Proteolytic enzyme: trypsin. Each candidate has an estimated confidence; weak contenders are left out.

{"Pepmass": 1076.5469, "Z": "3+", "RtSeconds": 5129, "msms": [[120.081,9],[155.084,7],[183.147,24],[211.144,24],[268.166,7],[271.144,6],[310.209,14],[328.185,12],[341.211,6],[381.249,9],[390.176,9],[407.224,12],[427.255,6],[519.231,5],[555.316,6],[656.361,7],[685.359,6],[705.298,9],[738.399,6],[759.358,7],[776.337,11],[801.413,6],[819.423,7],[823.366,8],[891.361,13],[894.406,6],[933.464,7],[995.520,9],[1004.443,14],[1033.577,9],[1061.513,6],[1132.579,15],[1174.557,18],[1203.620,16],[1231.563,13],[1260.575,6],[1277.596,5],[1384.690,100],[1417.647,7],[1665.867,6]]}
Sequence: LDVVQTYNQDTVTGPLVPLVAIDAWEHAY
Conf.: secure
Chemical formula: C148H223N35O46
Calculated monoisotopic mass: 3226.6186 Da
Backbone bonds with an ion: 15 of 28
Termini: one end was not made by the enzyme
Stretches of unproven order: L1-V3, D10-T11, V12-V17, P18-L19, V20-A21, W25-E26, H27-Y29
Fragment matches:
390.18  y3
705.30  y5
776.34  y6
891.36  y7
1004.44  y8
1174.56  y10
1384.69  y12
328.19  b3
427.26  b4
555.32  b5
656.36  b6
819.42  b7
933.46  b8
1061.51  b9
1277.60  b11
801.41  b7-H2O
1260.58  b11-NH3
183.15  int. PL-CO
211.14  int. PL
268.17  int. GPL
381.25  int. PLVA